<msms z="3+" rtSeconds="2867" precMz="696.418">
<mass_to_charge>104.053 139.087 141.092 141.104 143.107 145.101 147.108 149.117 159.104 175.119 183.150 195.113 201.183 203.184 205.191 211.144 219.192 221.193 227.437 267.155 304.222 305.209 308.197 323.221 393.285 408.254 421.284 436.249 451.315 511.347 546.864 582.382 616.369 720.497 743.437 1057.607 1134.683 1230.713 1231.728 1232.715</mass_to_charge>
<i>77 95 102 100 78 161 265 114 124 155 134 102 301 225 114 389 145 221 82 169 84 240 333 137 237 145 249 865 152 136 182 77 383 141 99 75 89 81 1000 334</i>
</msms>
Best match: (itraq8)-MPPLIPAEVDK(itraq8)IR [0.99]
PTMs: an iTRAQ 8-plex tag on the N-terminus and an iTRAQ 8-plex tag on K11
Formula: C81[13C]14H163N23[15N]2O24S
Matched intensity: 43%
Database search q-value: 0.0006
Measured neutral mass: 2086.232 Da
Residues the ladder does not order: P2-L4, A7-D10, K11-I12
Peak labels:
* 104.053 = imm(M)
* 175.119 = y1
* 305.209 = intact tag
* 308.197 = int PPL
* 408.254 = a1
* 436.249 = b1
* 616.369 = y8++
* 720.497 = y3
* 743.437 = b4
* 1134.683 = y7
* 1231.728 = y8

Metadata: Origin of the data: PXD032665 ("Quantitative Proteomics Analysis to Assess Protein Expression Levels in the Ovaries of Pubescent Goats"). Material from Capra hircus was analysed. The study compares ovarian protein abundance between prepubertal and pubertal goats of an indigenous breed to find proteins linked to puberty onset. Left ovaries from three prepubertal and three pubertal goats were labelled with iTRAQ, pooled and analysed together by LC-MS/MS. The proteins had been digested by trypsin. The mass spectrometer used for acquisition was Q Exactive HF.